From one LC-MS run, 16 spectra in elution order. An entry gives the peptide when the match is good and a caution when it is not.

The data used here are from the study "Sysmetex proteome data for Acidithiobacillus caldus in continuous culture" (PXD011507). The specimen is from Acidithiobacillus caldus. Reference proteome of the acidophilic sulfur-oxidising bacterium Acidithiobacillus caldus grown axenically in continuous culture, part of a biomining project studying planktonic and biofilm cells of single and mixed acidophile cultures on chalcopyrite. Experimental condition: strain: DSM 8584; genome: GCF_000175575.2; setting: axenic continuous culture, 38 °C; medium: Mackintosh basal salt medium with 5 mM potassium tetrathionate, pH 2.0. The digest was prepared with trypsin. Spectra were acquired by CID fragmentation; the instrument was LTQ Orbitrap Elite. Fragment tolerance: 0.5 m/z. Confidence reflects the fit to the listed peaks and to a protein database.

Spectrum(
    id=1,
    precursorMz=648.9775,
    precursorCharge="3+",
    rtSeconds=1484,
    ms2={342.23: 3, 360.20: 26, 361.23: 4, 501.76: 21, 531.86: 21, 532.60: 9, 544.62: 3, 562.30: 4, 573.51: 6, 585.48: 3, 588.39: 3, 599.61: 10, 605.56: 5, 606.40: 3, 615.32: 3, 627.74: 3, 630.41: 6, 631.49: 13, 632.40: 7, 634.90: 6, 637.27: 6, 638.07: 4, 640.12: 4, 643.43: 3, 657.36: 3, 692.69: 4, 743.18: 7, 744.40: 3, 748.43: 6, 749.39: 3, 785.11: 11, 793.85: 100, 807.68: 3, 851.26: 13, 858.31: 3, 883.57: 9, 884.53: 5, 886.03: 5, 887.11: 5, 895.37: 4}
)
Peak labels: {"y3 +QGR": 360.20, "y5 +SD": 562.30, "y7 +GE": 748.43, "y10 2+ +TGR": 531.86, "b6": 657.36, "b8 +PE": 883.57, "b11 2+ +TGR": 599.61, "b15 2+": 793.85, "b17 2+ +QG": 886.03, "y3-H2O": 342.23, "y3 M+1": 361.23, "y7 M+1": 749.39, "b8 M+1": 884.53}
Candidate peptides:
  LNSEGRPETGRGESDQGR: 0.90
Monoisotopic mass: 1943.9045 Da
Order taken from the database: L1-R6, P7-E8, T9-R11, G12-E13, S14-D15, Q16-G17

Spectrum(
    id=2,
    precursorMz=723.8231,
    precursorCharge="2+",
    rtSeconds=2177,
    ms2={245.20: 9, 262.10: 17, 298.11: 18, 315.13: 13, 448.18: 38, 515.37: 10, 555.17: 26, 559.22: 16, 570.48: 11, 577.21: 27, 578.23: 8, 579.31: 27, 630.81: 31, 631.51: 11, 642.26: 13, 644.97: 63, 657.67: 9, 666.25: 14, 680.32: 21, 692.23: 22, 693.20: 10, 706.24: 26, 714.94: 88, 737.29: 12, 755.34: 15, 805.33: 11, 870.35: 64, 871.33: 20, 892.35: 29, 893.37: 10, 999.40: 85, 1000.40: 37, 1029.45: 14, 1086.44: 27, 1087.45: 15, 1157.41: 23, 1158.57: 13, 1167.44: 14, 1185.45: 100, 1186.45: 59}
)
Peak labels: {"y3 +WKD": 448.18, "y4 +E": 577.21, "y5 +D": 692.23, "y6 +I": 805.33, "y7 +S": 892.35, "y8 +H": 1029.45, "y8 2+": 515.37, "y9 +G": 1086.44, "y10 +A": 1157.41, "y10 2+": 579.31, "y11 2+ +M": 644.97, "y12 2+ +A": 680.32, "b6": 555.17, "b7 +S": 642.26, "b8 +I": 755.34, "b9 +D": 870.35, "b10 +E": 999.40, "b11 +W": 1185.45, "y4-H2O": 559.22, "b8-H2O": 737.29, "b11-H2O": 1167.44, "y2 or a3": 262.10, "prec-H2O 2+": 714.94, "y4 M+1": 578.23, "y5 M+1": 693.20, "b9 M+1": 871.33, "y7 M+1": 893.37, "b10 M+1": 1000.40, "y9 M+1": 1087.45, "y10 M+1": 1158.57, "b11 M+1": 1186.45}
Candidate peptides:
  SAMAGHSIDEWKD: 0.99
Monoisotopic mass: 1445.6245 Da
Order taken from the database: K12-D13

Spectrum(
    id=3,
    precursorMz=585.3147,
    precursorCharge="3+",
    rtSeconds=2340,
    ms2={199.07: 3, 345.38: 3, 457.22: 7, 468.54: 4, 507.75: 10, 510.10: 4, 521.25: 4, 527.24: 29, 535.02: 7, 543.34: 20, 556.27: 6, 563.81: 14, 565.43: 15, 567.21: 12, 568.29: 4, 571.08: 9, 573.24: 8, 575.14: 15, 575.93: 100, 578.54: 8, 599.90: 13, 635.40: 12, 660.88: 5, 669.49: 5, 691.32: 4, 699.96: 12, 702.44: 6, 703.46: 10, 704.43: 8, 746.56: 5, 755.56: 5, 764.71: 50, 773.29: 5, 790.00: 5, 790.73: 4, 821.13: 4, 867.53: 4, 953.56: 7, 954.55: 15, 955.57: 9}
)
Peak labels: {"y6": 702.44, "y9 2+ +TNP": 507.75, "y10 2+ +A": 543.34, "y11 2+ +L": 599.90, "y12 2+ +A": 635.40, "y13 2+ +E": 699.96, "y14 2+ +E": 764.71, "y15 2+ +L": 821.13, "b5": 556.27, "b6 +L": 669.49, "b10 2+": 527.24, "b15 2+": 790.73}
Candidate peptides:
  LLEEALATNPRNDAAR: 0.99
Monoisotopic mass: 1752.9119 Da
Order taken from the database: T8-P10, R11-A15

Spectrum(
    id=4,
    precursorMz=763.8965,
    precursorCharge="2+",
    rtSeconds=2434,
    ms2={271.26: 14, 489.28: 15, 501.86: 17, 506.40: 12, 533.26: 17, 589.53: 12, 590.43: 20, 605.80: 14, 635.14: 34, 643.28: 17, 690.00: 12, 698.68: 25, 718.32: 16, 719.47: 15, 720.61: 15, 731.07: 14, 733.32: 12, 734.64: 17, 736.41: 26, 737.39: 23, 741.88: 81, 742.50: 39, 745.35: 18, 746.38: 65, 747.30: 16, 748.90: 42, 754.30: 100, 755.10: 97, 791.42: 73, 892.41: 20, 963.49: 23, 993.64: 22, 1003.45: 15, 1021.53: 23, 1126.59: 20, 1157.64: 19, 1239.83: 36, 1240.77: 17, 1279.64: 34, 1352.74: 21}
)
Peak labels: {"y4": 506.40, "y7 +PTS": 791.42, "y8 +T": 892.41, "y9 +A": 963.49, "y10 +Y": 1126.59, "y11 +L": 1239.83, "y12 2+ +R": 698.68, "b6": 736.41, "b9 +PTS": 1021.53, "b12 +PYA": 1352.74, "y4-NH3": 489.28, "b2-NH3": 271.26, "b6-H2O": 718.32, "b9-H2O": 1003.45, "y11 M+1": 1240.77}
Candidate peptides:
  MRLYATPTSPYAR: 0.99
Monoisotopic mass: 1525.7711 Da
Order taken from the database: P7-S9, P10-A12

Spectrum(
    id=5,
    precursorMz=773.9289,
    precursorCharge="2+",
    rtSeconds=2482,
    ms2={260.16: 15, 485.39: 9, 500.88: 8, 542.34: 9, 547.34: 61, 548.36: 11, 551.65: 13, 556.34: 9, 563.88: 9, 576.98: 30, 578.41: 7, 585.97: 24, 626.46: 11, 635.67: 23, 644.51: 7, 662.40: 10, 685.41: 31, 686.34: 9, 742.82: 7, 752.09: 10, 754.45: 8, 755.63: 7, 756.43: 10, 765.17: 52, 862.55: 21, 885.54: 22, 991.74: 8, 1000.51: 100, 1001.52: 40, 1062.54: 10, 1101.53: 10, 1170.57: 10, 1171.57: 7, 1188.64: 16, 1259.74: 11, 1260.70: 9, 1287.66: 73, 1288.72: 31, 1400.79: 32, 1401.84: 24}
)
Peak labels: {"y2 +IK": 260.16, "y5 +TSV": 547.34, "y6 +D": 662.40, "y8 +SL": 862.55, "y9 +E": 991.74, "y10 +A": 1062.54, "b4": 485.39, "b5 +A": 556.34, "b6 +E": 685.41, "b8 +SL": 885.54, "b9 +D": 1000.51, "b9 2+": 500.88, "b10 +T": 1101.53, "b11 +S": 1188.64, "b12 +V": 1287.66, "b13 +I": 1400.79, "b7-H2O": 754.45, "b11-H2O": 1170.57, "prec-H2O 2+": 765.17, "y5 M+1": 548.36, "b6 M+1": 686.34, "b9 M+1": 1001.52, "b12 M+1": 1288.72, "b13 M+1": 1401.84}
Candidate peptides:
  SRQIAESLDTSVIK: 0.99
Monoisotopic mass: 1545.8362 Da
Order taken from the database: S1-I4, S7-L8

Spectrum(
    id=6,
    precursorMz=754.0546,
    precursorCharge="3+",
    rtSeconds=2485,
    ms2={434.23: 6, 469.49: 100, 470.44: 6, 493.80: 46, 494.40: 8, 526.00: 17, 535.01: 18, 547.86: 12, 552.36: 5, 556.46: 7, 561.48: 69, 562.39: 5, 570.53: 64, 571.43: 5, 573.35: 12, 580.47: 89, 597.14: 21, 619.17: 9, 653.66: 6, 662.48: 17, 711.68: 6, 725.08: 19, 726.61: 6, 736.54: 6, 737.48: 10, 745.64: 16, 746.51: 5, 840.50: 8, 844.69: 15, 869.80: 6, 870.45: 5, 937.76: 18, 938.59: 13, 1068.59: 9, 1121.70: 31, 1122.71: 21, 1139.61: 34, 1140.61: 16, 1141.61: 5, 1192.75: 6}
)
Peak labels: {"y5": 573.35, "y8 +PAV": 840.50, "y9 2+ +P": 469.49, "y11 +PS": 1121.70, "y11 2+": 561.48, "y12 +A": 1192.75, "y12 2+": 597.14, "b10": 1068.59, "b10 2+": 535.01, "b11 +A": 1139.61, "b11 2+": 570.53, "b12 2+ +P": 619.17, "b13 2+ +S": 662.48, "b17 2+": 844.69, "y11-H2O 2+": 552.36, "y15-H2O 2+": 745.64, "b10-H2O 2+": 526.00, "y11 M+1": 1122.71, "b11 M+1": 1140.61}
Candidate peptides:
  MRPSSPPESVAPSPPAVPETAR: 0.90
Monoisotopic mass: 2259.1318 Da
Order taken from the database: M1-V10, P15-V17, P18-R22

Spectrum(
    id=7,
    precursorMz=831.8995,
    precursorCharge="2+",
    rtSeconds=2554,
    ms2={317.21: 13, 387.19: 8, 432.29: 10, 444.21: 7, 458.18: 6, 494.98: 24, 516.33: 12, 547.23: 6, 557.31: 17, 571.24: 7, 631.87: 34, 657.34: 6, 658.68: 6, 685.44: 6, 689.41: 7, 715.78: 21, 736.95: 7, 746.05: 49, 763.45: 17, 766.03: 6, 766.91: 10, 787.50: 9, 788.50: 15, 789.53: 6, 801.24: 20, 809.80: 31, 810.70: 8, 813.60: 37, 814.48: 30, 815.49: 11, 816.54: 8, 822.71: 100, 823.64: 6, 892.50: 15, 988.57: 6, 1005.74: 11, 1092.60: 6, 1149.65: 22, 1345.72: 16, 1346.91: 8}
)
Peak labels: {"y3 +ERK": 432.29, "y4 +D": 547.23, "y6 +SE": 763.45, "y7 +E": 892.50, "y8 +L": 1005.74, "y9 +S": 1092.60, "y10 +G": 1149.65, "y11 2+ +L": 631.87, "y12 2+ +D": 689.41, "y13 2+ +L": 746.05, "b6": 571.24, "y8-NH3": 988.57, "y13-H2O 2+": 736.95, "prec-H2O 2+": 822.71}
Candidate peptides:
  GDLDLGSLESEDERK: 0.99
Monoisotopic mass: 1661.7744 Da
Order taken from the database: G1-D2, S10-E11, E13-K15

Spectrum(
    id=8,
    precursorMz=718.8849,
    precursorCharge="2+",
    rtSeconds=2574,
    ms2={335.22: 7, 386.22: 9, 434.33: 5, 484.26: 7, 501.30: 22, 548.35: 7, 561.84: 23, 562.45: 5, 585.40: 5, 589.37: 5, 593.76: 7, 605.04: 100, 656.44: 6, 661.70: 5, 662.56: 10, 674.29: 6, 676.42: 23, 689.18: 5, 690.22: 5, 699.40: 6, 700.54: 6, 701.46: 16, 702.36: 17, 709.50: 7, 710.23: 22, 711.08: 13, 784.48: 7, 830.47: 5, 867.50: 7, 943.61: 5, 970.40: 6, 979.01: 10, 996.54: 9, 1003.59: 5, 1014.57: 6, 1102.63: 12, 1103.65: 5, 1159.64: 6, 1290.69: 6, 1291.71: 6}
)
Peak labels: {"y3 +GMK": 335.22, "y7": 867.50, "y8 +E": 996.54, "y9 2+ +V": 548.35, "y10 2+ +I": 605.04, "y11 2+ +D": 662.56, "b8": 1003.59, "b9 +V": 1102.63, "b10 +G": 1159.64, "b11 +M": 1290.69, "a6": 656.44, "prec-H2O 2+": 710.23, "b9 M+1": 1103.65, "b11 M+1": 1291.71}
Candidate peptides:
  LDIVENRYVGMK: 0.99
Monoisotopic mass: 1435.7493 Da
Order taken from the database: N6-Y8

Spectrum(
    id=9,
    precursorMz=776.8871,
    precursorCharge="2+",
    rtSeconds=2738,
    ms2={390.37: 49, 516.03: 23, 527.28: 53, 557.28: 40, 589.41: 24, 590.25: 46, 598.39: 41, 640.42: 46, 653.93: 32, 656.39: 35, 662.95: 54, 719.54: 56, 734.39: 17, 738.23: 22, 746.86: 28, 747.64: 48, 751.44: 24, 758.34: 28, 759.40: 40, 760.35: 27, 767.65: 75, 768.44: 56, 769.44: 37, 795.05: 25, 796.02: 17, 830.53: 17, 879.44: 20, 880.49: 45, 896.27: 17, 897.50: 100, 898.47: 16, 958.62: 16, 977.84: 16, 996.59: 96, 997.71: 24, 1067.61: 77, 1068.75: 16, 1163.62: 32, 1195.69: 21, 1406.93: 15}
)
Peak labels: {"y4": 390.37, "y5 +H": 527.28, "y6 +L": 640.42, "y7 +E": 769.44, "y8 +Q": 897.50, "y9 +V": 996.59, "y10 +A": 1067.61, "y11 +Q": 1195.69, "y11 2+": 598.39, "y12 2+ +E": 662.95, "y13 2+ +L": 719.54, "b5": 557.28, "b6 +V": 656.39, "b10": 1163.62, "y7-H2O": 751.44, "y8-H2O": 879.44, "y11-H2O 2+": 589.41, "prec-H2O 2+": 767.65, "y8 M+1": 898.47, "y9 M+1": 997.71, "y10 M+1": 1068.75}
Candidate peptides:
  DLEQAVQELHGGEK: 0.99
Monoisotopic mass: 1551.7529 Da
Order taken from the database: G11-K14

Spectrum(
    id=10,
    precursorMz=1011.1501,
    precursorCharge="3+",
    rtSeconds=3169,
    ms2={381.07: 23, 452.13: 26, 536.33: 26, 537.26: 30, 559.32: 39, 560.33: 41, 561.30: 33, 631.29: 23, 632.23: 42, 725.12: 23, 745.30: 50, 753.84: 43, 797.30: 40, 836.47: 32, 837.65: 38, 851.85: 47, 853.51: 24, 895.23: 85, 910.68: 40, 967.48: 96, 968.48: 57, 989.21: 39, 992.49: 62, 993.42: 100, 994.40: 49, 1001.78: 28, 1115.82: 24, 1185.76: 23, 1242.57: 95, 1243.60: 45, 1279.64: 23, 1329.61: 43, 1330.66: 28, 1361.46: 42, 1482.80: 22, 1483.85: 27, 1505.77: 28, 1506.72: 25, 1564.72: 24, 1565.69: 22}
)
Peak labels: {"y24 2+": 1242.57, "b16": 1564.72, "b17 2+ +H": 851.85, "b18 2+ +S": 895.23, "b22 2+": 1115.82, "b24 3+ +GT": 797.30, "b27 2+ +GIY": 1361.46, "b16 M+1": 1565.69}
Candidate peptides:
  SMNQSLGADRSAGAAFHSPDVMGTGIYYK: 0.50
  SMNQSLGADRSAGAAFHSPNVMGTGIYYK picked at isotope +1: 0.40

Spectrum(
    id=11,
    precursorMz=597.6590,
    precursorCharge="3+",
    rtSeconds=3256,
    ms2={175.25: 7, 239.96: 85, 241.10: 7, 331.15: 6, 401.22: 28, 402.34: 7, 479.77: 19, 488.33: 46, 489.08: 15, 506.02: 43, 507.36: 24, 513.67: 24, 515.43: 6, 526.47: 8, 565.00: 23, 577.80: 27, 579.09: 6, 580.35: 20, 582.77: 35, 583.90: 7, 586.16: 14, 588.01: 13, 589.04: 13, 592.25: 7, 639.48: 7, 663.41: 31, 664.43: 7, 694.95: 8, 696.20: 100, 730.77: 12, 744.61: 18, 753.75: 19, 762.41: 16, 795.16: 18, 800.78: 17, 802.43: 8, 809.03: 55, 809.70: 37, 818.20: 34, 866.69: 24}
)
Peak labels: {"y1 +R": 175.25, "y5": 663.41, "y8 2+ +PIR": 515.43, "y10 2+ +TF": 639.48, "y11 2+ +I": 696.20, "y12 2+ +D": 753.75, "y13 2+ +E": 818.20, "b3 +RED": 401.22, "b6 +ITF": 762.41, "b9 2+ +PIR": 565.00, "b11 2+ +PY": 694.95, "b13 2+ +VE": 809.03, "y6-NH3": 802.43, "b12 2+ or y12-H2O 2+": 744.61, "b3 M+1": 402.34, "y5 M+1": 664.43}
Candidate peptides:
  REDITFPIRPYVER: 0.99
Monoisotopic mass: 1789.9475 Da
Order taken from the database: T5-F6, P7-R9, P10-Y11, V12-E13

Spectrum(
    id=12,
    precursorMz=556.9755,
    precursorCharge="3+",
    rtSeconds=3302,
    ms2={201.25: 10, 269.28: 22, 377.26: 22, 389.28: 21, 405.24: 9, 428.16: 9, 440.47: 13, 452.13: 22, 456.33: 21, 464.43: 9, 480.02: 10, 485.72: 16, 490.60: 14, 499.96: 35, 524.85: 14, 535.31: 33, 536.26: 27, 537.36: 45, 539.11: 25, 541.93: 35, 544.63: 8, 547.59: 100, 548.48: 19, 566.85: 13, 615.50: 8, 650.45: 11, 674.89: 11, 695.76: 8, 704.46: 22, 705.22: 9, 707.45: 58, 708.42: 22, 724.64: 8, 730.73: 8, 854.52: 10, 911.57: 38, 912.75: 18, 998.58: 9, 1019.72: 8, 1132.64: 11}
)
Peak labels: {"y4": 440.47, "y5 +P": 537.36, "y5 2+": 269.28, "y6 +I": 650.45, "y10 2+": 547.59, "b2 +SL": 201.25, "b4 +AR": 428.16, "b9": 1019.72, "b10 +I": 1132.64, "b10 2+": 566.85, "b11 2+ +P": 615.50, "y9 2+ or y13 3+": 490.60}
Candidate peptides:
  SLARFDLTDIPPAPR: 0.99
Monoisotopic mass: 1667.8995 Da
Order taken from the database: S1-L2, A3-R4, D6-D9, P12-R15

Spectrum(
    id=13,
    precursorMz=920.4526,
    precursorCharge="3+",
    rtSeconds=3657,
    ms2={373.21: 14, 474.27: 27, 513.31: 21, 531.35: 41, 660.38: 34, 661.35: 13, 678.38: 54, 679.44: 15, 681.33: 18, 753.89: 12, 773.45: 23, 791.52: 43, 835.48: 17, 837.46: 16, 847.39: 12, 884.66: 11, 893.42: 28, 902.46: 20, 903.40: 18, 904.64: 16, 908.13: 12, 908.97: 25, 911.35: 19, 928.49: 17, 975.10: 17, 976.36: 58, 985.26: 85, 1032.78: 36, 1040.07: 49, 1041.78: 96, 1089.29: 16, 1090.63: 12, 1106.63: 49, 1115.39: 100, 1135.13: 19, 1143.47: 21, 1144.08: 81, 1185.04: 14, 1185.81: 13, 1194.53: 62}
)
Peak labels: {"y3 +PTR": 373.21, "y4 +T": 474.27, "y5 +G": 531.35, "y6 +F": 678.38, "y7 +L": 791.52, "y10 +DAI": 1090.63, "b15 2+": 753.89, "b16 2+ +Y": 835.48, "b18 2+ +DA": 928.49, "b19 2+ +I": 985.26, "b20 2+ +L": 1041.78, "b21 2+ +F": 1115.39, "b22 2+ +G": 1143.47, "b23 2+ +T": 1194.53, "y5-H2O": 513.31, "y7-H2O": 773.45, "b20-H2O 2+": 1032.78, "b23-H2O 2+": 1185.04, "y6 M+1": 679.44}
Candidate peptides:
  TTQAAAEAHPDDLANYDAILFGTPTR: 0.90
Monoisotopic mass: 2758.3198 Da
Order taken from the database: T1-N15, D17-A18, P24-R26

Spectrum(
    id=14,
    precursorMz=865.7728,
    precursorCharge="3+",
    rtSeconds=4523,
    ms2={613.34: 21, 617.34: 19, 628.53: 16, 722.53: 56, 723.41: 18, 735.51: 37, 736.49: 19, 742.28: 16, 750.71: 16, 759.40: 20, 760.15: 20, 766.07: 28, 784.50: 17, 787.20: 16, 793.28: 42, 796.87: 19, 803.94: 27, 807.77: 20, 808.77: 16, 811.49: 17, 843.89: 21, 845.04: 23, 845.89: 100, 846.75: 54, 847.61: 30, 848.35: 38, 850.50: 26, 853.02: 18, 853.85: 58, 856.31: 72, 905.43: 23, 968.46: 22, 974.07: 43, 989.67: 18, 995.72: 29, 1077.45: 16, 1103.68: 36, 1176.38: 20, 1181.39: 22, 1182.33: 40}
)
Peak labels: {"y9": 848.35, "y10 +G": 905.43, "y13 2+ +EQA": 617.34, "y16 2+ +FLV": 796.87, "y22 2+": 1103.68, "b15 2+": 845.89, "b19 2+": 974.07}
Candidate peptides:
  LLYEANPMAFLVEQAGGAASTGTQR: 0.90
Monoisotopic mass: 2594.2799 Da
Order taken from the database: L1-Y3, E4-A9, F10-V12, E13-A15, G17-A19, S20-R25

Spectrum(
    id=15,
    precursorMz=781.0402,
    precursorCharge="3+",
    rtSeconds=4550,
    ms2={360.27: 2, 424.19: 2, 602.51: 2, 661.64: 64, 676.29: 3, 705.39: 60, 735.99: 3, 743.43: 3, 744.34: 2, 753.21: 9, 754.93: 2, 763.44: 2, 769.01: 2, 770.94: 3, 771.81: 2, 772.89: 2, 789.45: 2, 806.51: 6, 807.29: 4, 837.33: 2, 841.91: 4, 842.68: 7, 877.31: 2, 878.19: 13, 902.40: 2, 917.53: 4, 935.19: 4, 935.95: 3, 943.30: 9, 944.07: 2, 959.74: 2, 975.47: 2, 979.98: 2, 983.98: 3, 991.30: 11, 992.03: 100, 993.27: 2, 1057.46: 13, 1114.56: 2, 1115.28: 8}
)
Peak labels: {"y4": 424.19, "y6 +HD": 676.29, "y14 2+": 770.94, "y15 2+ +A": 806.51, "y16 2+ +A": 841.91, "y17 2+ +A": 877.31, "y18 2+ +M": 943.30, "y19 3+ +P": 661.64, "y20 2+ +M": 1057.46, "y20 3+": 705.39, "y21 2+ +D": 1114.56, "y21 3+": 743.43, "y19 2+ or b10-H2O": 991.30}
Candidate peptides:
  IDMPMAAAAHEVESVLHDGGYK: 0.90
Monoisotopic mass: 2340.0879 Da
Order taken from the database: A9-L16, H17-D18, G19-K22

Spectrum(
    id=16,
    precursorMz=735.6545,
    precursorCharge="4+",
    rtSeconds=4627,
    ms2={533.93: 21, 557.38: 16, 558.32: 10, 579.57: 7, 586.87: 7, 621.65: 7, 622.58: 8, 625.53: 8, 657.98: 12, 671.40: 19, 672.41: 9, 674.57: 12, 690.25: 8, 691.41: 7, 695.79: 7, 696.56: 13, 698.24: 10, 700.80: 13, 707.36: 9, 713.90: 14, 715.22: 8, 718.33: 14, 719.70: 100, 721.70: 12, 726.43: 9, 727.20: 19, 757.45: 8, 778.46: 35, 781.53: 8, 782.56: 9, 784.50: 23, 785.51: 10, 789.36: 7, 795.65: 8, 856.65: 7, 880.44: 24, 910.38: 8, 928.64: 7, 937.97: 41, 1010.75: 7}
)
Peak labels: {"y5": 557.38, "y6 +N": 671.40, "y7 +L": 784.50, "y10 2+ +PNA": 533.93, "b5": 579.57, "b16 2+": 880.44, "b17 2+ +D": 937.97, "b18 3+ +P": 657.98, "b20 3+ +NA": 719.70, "b11 2+ or b17 3+": 625.53, "y6 M+1": 672.41, "y7 M+1": 785.51}
Candidate peptides:
  RPIVIPM[Oxidation]DIVVHAIGMDPNALNPEIAK: 0.55
  RPIVIPMDIVVHAIGM[Oxidation]DPNALNPEIAK: 0.35